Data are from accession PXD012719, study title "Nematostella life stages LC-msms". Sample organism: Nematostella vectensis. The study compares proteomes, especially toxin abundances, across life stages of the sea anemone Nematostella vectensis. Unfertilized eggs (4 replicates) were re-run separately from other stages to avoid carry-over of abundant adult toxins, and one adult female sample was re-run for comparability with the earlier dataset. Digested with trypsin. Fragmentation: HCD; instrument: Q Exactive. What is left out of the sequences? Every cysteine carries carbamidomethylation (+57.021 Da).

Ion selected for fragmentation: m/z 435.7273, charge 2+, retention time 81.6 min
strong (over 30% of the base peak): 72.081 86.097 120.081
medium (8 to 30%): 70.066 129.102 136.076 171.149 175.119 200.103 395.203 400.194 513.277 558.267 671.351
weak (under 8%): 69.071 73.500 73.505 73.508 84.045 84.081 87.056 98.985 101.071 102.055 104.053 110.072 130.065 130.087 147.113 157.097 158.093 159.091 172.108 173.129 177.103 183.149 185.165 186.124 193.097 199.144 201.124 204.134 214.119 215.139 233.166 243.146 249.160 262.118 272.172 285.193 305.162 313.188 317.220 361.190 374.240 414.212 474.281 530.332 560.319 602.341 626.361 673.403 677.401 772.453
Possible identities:
  (+43.01)-GVIYGYR, 85%
  something unlisted, 15%
Modified residues: carbamylation on the N-terminus; Molecular formula: C40H59N11O11; Theoretical neutral mass: 869.4396 Da; Explained intensity: 53%; Bond coverage: 4 of 6; Source protein: Large ribosomal subunit protein uL6 (NEMVEDRAFT_v1g242566, A7S3C2); Position in protein: 81-87; Organism: Nematostella vectensis; Residues whose order the peaks leave open: G1-V2, G5-Y6
Ions assigned: 175.119 is y1 +R; 395.203 is y3 +GY; 558.267 is y4 +Y; 671.351 is y5 +I; 200.103 is b2 +(+43.01)-GV; 313.188 is b3 +I; 158.093 is y1-NH3; 172.108 is a2; 285.193 is a3; 72.081 is Imm-V; 86.097 is Imm-L/I; 136.076 is Imm-Y